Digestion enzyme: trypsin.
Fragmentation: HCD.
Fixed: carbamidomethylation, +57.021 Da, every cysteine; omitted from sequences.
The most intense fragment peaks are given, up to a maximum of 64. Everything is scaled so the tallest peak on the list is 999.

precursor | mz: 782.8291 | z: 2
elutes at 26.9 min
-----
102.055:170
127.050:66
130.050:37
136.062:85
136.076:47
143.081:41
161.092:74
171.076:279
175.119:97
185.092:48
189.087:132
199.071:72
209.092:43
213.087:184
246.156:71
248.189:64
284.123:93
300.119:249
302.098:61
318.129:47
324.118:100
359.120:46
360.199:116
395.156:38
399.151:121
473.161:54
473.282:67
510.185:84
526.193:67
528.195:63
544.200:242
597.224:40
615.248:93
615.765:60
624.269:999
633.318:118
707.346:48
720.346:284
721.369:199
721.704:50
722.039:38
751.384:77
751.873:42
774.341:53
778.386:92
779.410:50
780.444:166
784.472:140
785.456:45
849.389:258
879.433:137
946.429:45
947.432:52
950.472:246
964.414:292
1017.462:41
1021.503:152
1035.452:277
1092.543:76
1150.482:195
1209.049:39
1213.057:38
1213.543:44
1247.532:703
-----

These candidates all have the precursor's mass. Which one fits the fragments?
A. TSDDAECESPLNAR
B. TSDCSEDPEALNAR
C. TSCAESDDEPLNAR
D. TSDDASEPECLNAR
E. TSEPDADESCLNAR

(E)

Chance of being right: 0.99
Annotated peaks:
624.269 → y11++
1247.532 → y11+
964.414 → y8+
720.346 → y6+
171.076 → b2-H2O+
1035.452 → y9+
849.389 → y7+
300.119 → b3-H2O+
1150.482 → y10+
213.087 → internal PD
102.055 → imm. E
189.087 → b2+
399.151 → internal PDAD
633.318 → y5+
360.199 → y3+
175.119 → y1+
284.123 → internal PDA
161.092 → a2+
246.156 → y2+
473.282 → y4+
528.195 → internal PDADE
302.098 → internal DAD
185.092 → internal PD-CO
318.129 → b3+